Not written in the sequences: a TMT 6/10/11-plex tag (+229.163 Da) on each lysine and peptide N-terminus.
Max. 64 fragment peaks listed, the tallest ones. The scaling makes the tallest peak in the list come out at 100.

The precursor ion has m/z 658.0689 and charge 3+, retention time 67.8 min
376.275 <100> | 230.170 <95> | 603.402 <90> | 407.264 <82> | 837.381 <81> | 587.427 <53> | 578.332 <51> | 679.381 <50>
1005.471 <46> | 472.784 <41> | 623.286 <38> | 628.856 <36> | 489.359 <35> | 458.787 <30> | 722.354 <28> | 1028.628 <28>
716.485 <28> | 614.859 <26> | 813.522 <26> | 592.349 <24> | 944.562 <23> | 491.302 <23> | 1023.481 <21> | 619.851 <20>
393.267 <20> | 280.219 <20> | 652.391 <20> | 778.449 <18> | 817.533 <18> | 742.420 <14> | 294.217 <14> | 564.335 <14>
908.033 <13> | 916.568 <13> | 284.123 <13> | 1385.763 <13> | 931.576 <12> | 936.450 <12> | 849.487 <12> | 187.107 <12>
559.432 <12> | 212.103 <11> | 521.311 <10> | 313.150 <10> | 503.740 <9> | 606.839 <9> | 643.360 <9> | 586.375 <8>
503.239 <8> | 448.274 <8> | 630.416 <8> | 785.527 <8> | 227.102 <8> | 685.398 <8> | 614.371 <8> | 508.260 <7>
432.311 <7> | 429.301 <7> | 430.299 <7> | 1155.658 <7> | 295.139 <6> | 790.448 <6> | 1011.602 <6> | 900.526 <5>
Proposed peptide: KPEMPNTINLK, probability 99%
Mass error: +2.7 ppm | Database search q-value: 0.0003 | From protein: SD06626p (Chro, Q8T9D1) | Species: Drosophila melanogaster | Neutral mass: 1971.185 Da | Order not fixed by the main ion series: P2-E3
Peak assignments: 376.28 is y1; 230.17 is cleaved tag; 603.40 is y3; 407.26 is b3²⁺; 587.43 is b1; 578.33 is b6²⁺; 472.78 is b4²⁺; 628.86 is b7²⁺; 489.36 is y2; 1028.63 is y7; 716.49 is y4; 813.52 is b3; 944.56 is b4; 619.85 is b7-H2O²⁺; 652.39 is p-NH3³⁺; 817.53 is y5; 742.42 is b9²⁺; 294.22 is b1²⁺; 916.57 is a4; 1385.76 is y10; 931.58 is y6; 559.43 is a1; 212.10 is PN internal; 521.31 is b5²⁺; 313.15 is PNT internal; 586.38 is y3-NH3; 785.53 is a3; 227.10 is PE internal; 685.40 is b8²⁺; 1155.66 is b6; 295.14 is PNT-H2O internal; 790.45 is b10-NH3²⁺; 1011.60 is y7-NH3
Apparently also in the isolation window: YDDVDVSVAVSTDK [z=3] - 491.30 is y2; 508.26 is b2; 592.35 is y3; 623.29 is b3; 679.38 is y4; 722.35 is b4; 778.45 is y5; 837.38 is b5; 849.49 is y6; 936.45 is b6; 1023.48 is b7

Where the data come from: Sample source (organism): Drosophila melanogaster. Sample details: run type: fraction series; strain: w1118; material: thorax (skeletal muscle), male; mixed conditions: age 1 week and 8 weeks; fraction: 4. Digested with trypsin. The measurements used Orbitrap Fusion as the mass spectrometer and HCD for fragmentation.